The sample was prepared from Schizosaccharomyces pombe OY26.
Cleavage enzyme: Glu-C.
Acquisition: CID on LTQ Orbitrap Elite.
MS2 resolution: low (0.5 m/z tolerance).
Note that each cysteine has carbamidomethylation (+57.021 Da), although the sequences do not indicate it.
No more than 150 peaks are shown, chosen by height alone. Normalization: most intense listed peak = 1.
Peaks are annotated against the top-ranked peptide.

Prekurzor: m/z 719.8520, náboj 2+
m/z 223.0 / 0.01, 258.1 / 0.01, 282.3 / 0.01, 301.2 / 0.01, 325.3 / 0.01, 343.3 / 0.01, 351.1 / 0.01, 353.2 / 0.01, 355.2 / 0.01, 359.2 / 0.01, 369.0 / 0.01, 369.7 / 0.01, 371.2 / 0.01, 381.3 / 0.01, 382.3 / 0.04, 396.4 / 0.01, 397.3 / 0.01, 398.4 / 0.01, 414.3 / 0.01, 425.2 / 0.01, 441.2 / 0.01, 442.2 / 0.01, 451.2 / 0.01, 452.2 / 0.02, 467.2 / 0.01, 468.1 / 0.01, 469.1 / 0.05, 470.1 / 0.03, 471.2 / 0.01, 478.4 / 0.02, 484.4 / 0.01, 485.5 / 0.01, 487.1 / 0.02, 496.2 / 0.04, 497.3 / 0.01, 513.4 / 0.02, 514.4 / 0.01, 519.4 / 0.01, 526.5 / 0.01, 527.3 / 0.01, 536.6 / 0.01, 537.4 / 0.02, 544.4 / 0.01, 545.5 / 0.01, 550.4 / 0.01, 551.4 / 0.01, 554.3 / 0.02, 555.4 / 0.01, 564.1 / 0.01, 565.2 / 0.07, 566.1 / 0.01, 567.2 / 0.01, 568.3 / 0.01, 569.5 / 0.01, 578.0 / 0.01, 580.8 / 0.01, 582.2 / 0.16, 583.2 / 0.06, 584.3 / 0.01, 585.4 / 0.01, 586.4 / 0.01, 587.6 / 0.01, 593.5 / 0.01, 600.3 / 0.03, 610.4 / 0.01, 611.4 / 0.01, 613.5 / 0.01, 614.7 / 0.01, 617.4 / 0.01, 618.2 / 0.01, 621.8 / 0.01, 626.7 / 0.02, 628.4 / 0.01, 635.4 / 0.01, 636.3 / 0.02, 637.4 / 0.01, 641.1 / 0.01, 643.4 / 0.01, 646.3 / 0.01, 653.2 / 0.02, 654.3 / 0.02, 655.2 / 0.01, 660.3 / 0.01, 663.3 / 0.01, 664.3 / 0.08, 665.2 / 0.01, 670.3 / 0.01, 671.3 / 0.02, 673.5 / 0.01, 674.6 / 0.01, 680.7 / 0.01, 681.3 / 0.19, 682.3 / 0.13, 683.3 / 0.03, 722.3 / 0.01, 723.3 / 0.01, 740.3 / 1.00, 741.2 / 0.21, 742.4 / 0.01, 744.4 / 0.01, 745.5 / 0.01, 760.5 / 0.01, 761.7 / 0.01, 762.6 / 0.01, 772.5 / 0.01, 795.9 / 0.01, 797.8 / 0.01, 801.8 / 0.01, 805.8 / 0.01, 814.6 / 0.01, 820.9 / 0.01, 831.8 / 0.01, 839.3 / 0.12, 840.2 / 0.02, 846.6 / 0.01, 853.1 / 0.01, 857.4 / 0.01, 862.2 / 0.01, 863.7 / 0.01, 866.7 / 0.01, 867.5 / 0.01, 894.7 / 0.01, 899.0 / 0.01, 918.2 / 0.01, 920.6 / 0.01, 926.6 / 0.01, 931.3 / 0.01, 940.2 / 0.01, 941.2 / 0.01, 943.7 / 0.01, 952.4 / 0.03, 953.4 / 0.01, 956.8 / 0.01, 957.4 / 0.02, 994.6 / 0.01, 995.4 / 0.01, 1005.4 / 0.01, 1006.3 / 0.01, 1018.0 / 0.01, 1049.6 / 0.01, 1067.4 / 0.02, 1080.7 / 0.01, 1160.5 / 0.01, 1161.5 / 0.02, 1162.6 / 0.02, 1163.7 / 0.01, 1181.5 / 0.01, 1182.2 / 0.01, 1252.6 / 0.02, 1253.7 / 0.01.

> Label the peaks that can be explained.
| m/z | ion |
|---|---|
| 496.2 | y4 |
| 740.3 | y6 +PF |
| 839.3 | y7 +V |
| 952.4 | y8 +L |
| 1067.4 | y9 +D |
| 487.1 | b5 |
| 600.3 | b6 +L |
| 469.1 | b5-H2O |
| 582.2 | b6-H2O |
| 681.3 | b7-H2O |
| 671.3 | a7 |
| 497.3 | y4 isotope |
| 741.2 | y6 isotope |
| 840.2 | y7 isotope |
| 953.4 | y8 isotope |

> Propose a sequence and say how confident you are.
SVANDLVPFHPNE
Conf.: very high

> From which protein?
Probable dihydroorotase (ura2, Q9UTI0), residues 316 to 328.

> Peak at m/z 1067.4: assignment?
Ion: y9. m/z: 1067.4. Corresponds to the last 9 residues (DLVPFHPNE), charge 1+.

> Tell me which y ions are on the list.
y4, y6, y7, y8 and y9.